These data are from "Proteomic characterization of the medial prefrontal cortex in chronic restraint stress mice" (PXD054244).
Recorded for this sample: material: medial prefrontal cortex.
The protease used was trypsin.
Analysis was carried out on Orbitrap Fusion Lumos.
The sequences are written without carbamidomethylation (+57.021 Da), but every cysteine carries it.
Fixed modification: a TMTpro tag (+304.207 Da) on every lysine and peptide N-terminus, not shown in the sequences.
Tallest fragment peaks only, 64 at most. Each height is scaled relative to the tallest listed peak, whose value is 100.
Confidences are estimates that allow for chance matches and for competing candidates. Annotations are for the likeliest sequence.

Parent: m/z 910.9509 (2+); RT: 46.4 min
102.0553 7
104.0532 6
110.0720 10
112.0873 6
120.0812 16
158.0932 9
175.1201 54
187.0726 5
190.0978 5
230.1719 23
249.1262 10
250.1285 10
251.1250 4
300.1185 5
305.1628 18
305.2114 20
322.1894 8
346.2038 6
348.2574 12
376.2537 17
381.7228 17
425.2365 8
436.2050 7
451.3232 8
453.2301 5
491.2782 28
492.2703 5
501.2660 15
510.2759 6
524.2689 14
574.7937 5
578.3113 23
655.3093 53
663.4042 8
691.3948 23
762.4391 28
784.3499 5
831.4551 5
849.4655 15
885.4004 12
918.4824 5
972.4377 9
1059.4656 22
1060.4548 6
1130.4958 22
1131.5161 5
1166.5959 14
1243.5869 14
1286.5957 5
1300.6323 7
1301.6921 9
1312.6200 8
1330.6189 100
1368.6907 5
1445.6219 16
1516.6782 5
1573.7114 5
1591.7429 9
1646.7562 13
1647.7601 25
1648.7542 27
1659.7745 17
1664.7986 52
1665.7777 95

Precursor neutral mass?
It comes to 1819.887 Da, via (m/z − 1.00728) × 2.

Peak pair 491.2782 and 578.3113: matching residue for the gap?
Gap 87.0331: serine (S), residue mass 87.0320.

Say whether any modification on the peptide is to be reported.
The answer is no.

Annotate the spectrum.
- y1, 175.1201
- y2, 322.1894
- y3, 453.2301
- y4, 524.2689
- y5, 655.3093
- y6, 784.3499
- y7, 885.4004
- y8, 972.4377
- y9, 1059.4656
- y10, 1130.4958
- y11, 1243.5869
- y12, 1330.6189
- y13, 1445.6219
- b1, 376.2537
- b2, 491.2782
- b3, 578.3113
- b4, 691.3948
- b5, 762.4391
- b6, 849.4655
- b9, 1166.5959
- b11, 1368.6907
- b13, 1646.7562
- y1-17, 158.0932
- y2-17, 305.1628
- y3-17, 436.2050
- y12-18, 1312.6200
- b6-18, 831.4551
- b7-18, 918.4824
- a1, 348.2574
- a4, 663.4042
- imm(E), 102.0553
- imm(M), 104.0532
- imm(R-17), 112.0873
- imm(F), 120.0812
- b13 isotope, 1647.7601
- b13 2nd isotope, 1648.7542

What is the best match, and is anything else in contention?
ADSLASSTEMAMFR
Confidence: 99%

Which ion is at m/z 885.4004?
The peak at m/z 885.4004 is y7: the last 7 residues (TEMAMFR), charge 1+.

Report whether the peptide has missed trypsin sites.
No site was missed.